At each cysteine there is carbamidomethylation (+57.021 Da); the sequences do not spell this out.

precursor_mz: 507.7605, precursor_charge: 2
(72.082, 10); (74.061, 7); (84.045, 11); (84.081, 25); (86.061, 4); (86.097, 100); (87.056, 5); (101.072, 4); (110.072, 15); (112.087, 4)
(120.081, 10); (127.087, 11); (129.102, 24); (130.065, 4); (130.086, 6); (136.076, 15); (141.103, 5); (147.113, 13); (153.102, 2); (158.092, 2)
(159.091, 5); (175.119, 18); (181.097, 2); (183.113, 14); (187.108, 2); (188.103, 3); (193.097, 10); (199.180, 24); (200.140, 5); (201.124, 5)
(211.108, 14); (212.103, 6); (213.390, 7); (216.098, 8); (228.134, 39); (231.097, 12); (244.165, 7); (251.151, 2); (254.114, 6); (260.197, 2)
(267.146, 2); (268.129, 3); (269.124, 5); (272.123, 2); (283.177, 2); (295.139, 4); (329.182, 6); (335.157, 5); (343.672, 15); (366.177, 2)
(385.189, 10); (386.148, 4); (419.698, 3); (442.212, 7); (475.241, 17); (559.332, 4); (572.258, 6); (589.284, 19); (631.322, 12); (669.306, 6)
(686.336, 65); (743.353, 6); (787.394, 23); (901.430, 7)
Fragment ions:
- y1 +R, 175.119
- y4 +GGW, 475.241
- y5 +N, 589.284
- y6 +P, 686.336
- y6(2+), 343.672
- y8 +NT, 901.430
- b2 +LN, 228.134
- b3 +T, 329.182
- y1-NH3, 158.092
- y5-NH3, 572.258
- y6-NH3, 669.306
- y6-NH3(2+), 335.157
- y7-H2O(2+), 385.189
- y8-H2O(2+), 442.212
- b2-NH3, 211.108
- a2, 200.140
- internal NT-CO, 188.103
- internal PN, 212.103
- internal NT, 216.098
- internal PNG, 269.124
- imm(T), 74.061
- imm(L/I), 86.097
- imm(N), 87.056
- imm(R-NH3), 112.087
- imm(W), 159.091
Candidate peptides:
1. LNTPNGGWR: high, 99%
Mods: none | Molecular formula: C44H67N15O13 | Cleavages seen: 6 of 8 | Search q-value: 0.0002 | Organism: Dreissena polymorpha | Measured neutral mass: 1013.506 Da

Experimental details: Biological source: Dreissena polymorpha. Digested with trypsin. The instrument in this experiment was Q Exactive.